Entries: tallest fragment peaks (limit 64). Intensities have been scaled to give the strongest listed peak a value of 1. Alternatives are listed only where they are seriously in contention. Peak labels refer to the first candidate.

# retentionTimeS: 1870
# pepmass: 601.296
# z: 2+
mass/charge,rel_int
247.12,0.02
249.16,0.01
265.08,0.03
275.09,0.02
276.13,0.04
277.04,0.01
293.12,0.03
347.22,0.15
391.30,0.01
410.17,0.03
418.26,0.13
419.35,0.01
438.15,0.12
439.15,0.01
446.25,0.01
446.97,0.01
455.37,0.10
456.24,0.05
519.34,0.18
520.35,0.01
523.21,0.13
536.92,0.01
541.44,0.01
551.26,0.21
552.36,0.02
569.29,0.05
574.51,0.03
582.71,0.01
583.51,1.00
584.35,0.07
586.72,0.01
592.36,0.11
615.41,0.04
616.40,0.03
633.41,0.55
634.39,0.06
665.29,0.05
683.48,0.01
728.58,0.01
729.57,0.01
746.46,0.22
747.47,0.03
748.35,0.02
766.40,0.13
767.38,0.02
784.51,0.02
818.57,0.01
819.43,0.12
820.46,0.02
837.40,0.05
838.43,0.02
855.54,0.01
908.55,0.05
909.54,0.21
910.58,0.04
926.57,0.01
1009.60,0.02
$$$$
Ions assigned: 347.22 y3, 418.26 y4, 519.34 y5, 633.41 y6, 746.46 y7, 909.54 y8, 455.37 y8++, 293.12 b2, 456.24 b3, 569.29 b4, 615.41 y6-H2O, 438.15 b3-H2O, 551.26 b4-H2O, 665.29 b5-H2O, 766.40 b6-H2O, 837.40 b7-H2O, 908.55 b8-H2O, 265.08 a2, 592.36 p-H2O++, 419.35 y4 M+1, 439.15 b3-H2O M+1, 520.35 y5 M+1, 552.36 b4-H2O M+1, 634.39 y6 M+1, 747.47 y7 M+1, 910.58 y8 M+1
Assignment: EYYINTAATR (prob. 99%)
PTMs: none; Monoisotopic mass: 1200.5775 Da; Matched intensity: 60%; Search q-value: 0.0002; Precursor neutral mass: 1200.577 Da; Order taken from the database: E1-Y2, A8-R10

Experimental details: Conditions of this sample: run type: fraction series; organism: Methanosaeta and Candidatus Velamenicoccus archaeovorus (enrichment culture); material: cells; medium: methanogenic medium with limonene as carbon source; extract: 10 000 S pellet (10kS cells); fraction: gel slice 01. Digestion was done with trypsin. The instrument in this experiment was LTQ Orbitrap Velos; ions were fragmented by CID. Low-resolution MS/MS; allow 0.5 m/z on fragment masses.